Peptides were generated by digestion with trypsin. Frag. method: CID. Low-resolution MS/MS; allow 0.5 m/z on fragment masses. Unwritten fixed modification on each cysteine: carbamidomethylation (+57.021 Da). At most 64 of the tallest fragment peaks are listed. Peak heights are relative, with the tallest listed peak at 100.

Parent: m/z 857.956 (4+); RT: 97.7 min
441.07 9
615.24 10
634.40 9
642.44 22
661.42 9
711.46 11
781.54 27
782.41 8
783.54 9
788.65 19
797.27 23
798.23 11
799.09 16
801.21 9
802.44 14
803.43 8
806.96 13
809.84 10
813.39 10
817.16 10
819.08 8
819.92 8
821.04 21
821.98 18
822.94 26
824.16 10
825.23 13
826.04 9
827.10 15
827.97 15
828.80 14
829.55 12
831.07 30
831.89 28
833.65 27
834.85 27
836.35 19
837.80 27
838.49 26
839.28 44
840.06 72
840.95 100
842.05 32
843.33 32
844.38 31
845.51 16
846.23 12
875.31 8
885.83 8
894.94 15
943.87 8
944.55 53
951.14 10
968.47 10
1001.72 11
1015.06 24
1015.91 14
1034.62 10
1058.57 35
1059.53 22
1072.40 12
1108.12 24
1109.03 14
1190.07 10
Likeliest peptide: TLLVTAPGLGQYVSGAILFEETLYQSTTDGKR
Probability: 0.90
Mods: none | Share of listed intensity explained: 13% | Bonds covered: 5 of 31 | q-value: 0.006 | Measured neutral mass: 3427.795 Da | Residues the ladder does not order: T1-A6, P7-Y12, G15-A16, I17-R32
Fragment ions:
441.07 9 ?
615.24 10 ?
634.40 9 ?
642.44 22 ?
661.42 9 ?
711.46 11 ?
781.54 27 ?
782.41 8 ?
783.54 9 ?
788.65 19 ?
797.27 23 ?
798.23 11 ?
799.09 16 ?
801.21 9 ?
802.44 14 ?
803.43 8 ?
806.96 13 ?
809.84 10 ?
813.39 10 ?
817.16 10 ?
819.08 8 ?
819.92 8 ?
821.04 21 ?
821.98 18 ?
822.94 26 ?
824.16 10 ?
825.23 13 ?
826.04 9 ?
827.10 15 ?
827.97 15 ?
828.80 14 ?
829.55 12 ?
831.07 30 ?
831.89 28 ?
833.65 27 ?
834.85 27 ?
836.35 19 ?
837.80 27 ?
838.49 26 ?
839.28 44 ?
840.06 72 ?
840.95 100 ?
842.05 32 ?
843.33 32 ?
844.38 31 ?
845.51 16 ?
846.23 12 ?
875.31 8 ?
885.83 8 ?
894.94 15 ?
943.87 8 ?
944.55 53 y26^3
951.14 10 y16^2
968.47 10 ?
1001.72 11 ?
1015.06 24 y18^2
1015.91 14 ?
1034.62 10 b11-17 or y29^3
1058.57 35 y19^2
1059.53 22 ?
1072.40 12 ?
1108.12 24 y20^2
1109.03 14 ?
1190.07 10 ?